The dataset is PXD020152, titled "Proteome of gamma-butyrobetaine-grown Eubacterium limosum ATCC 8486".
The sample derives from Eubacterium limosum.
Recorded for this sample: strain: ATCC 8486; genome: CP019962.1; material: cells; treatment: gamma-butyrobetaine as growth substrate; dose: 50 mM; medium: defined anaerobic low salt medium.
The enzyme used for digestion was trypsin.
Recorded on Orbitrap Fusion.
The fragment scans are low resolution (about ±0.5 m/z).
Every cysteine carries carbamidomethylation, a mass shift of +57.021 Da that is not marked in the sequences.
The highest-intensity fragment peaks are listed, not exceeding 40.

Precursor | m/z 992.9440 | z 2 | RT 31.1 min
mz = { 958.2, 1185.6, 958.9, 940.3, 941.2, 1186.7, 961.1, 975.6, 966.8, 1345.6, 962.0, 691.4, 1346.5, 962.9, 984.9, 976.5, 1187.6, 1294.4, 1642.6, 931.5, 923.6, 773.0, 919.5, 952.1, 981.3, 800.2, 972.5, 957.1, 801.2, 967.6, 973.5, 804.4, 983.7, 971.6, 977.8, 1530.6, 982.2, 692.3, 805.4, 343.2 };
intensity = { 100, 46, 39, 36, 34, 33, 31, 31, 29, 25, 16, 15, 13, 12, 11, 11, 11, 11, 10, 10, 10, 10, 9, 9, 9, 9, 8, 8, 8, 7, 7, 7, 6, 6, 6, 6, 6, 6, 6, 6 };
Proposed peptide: M[Oxidation]CM[Oxidation]NACPLGNISFNPVK, probability 0.99
Modified residues: oxidation on M1 and oxidation on M3 | Monoisotopic mass: 1983.8675 Da | Mass error: +3.0 ppm | Bonds covered: 7 of 16 | Order not fixed by the main ion series: C2-A5, P7-L8, G9-N10, S12-N14, P15-K17
Fragment annotation:
1185.6 → y11
1186.7 → y11+i
975.6 → y9
1345.6 → y12
691.4 → y6
1346.5 → y12+i
976.5 → y9+i
1294.4 → b11
1642.6 → b14
919.5 → y16^2
800.2 → b6
804.4 → y7
983.7 → prec-18^2
692.3 → y6+i
343.2 → y3